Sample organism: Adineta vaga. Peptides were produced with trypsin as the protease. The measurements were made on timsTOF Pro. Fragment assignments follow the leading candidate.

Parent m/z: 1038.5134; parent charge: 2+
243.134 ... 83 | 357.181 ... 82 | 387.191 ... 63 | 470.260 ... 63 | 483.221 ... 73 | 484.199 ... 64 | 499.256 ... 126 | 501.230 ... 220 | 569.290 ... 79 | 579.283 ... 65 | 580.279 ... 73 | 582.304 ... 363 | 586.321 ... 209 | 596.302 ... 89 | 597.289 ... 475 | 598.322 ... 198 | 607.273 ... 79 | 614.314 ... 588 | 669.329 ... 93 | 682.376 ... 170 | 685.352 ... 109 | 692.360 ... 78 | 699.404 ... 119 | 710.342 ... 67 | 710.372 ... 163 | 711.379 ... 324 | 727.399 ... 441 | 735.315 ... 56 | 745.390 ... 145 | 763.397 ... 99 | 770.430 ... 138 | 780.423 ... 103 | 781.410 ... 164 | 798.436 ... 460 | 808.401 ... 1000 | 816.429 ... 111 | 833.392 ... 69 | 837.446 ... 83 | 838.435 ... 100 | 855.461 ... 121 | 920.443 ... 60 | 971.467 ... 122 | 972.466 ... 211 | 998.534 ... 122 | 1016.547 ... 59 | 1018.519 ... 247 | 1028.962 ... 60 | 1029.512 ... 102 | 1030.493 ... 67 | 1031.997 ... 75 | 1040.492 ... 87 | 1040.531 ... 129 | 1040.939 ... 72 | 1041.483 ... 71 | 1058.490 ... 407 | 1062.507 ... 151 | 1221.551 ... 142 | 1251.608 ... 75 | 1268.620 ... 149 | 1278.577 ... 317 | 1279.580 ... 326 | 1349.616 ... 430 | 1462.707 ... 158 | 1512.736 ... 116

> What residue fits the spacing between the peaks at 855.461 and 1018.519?
Taking the difference yields 163.058, in agreement with tyrosine (Y), residue mass 163.063.

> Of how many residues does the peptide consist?
18 residues in total.

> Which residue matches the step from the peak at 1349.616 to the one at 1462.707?
The difference is 113.091, which corresponds to leucine or isoleucine (L/I), residue mass 113.084.

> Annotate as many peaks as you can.
y4	582.304
y6 +PE	808.401
y7 +Y	971.467
y8 +S	1058.490
y9 +Y	1221.551
y10 +G	1278.577
y11 +A	1349.616
y12 +L	1462.707
b4	387.191
b5 +N	501.230
b6 +I	614.314
b7 +L	727.399
b8 +A	798.436
b9 +G	855.461
b10 +Y	1018.519
b12 +SY	1268.620
y8-18	1040.492
y8-17	1041.483
b5-18	483.221
b5-17	484.199
b6-18	596.302
b6-17	597.289
b7-17	710.372
b8-18	780.423
b8-17	781.410
b9-18	837.446
b9-17	838.435
a6	586.321
a7	699.404
precursor-18^2+	1029.512
int LE	243.134
int LENI	470.260
y10 iso1	1279.580

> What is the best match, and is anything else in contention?
GSLENILAGYSYPEPYFR (firm)
Likely co-fragmented peptide: QAALDVFASIVEC[+57.0215]NPSTVR/2 at m/z 1039.02, with b6 598.322, b7 745.390, b8 816.429, y7 833.392, b10 1016.547